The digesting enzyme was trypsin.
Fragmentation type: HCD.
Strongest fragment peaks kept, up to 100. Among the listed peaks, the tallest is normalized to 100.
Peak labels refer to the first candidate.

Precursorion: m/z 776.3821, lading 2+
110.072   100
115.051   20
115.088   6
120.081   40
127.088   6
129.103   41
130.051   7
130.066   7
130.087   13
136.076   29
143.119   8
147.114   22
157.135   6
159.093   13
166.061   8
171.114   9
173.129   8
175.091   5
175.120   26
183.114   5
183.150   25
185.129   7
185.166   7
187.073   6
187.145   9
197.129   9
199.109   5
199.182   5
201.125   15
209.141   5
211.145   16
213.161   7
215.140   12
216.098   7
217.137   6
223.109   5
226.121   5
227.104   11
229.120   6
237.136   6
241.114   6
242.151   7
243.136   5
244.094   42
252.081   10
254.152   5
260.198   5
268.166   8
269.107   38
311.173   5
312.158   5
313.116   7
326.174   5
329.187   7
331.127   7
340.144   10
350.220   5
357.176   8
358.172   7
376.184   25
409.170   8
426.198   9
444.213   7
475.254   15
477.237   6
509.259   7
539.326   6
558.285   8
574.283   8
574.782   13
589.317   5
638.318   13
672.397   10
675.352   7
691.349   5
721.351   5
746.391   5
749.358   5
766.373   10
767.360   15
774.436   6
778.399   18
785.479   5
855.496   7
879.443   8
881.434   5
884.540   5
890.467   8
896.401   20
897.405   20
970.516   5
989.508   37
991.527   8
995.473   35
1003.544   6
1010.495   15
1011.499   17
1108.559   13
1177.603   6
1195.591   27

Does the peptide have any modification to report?
None to report.

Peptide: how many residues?
15 residues long.

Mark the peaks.
y1 +K = 147.114, y4 +GGD = 376.184, y5 +V = 475.254, y6 +Y = 638.318, y7 +E = 767.360, y8 +E = 896.401, y9 +V = 995.473, y10 +I = 1108.559, y11 +S = 1195.591, b2 +GG = 115.051, b3 +E = 244.094, b4 +I = 357.176, b5 +S = 444.213, y1-18 = 129.103, y1-17 = 130.087, y4-18 = 358.172, b5-18 = 426.198, a3 = 216.098, imm Y = 136.076, y8 isotope = 897.405

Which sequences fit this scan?
GGEISIVEEYVGGDK, very strong, 99%

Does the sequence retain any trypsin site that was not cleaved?
Missed sites: 0.

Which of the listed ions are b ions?
b2, b3, b4 and b5.

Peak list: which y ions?
y1, y4, y5, y6, y7, y8, y9, y10 and y11.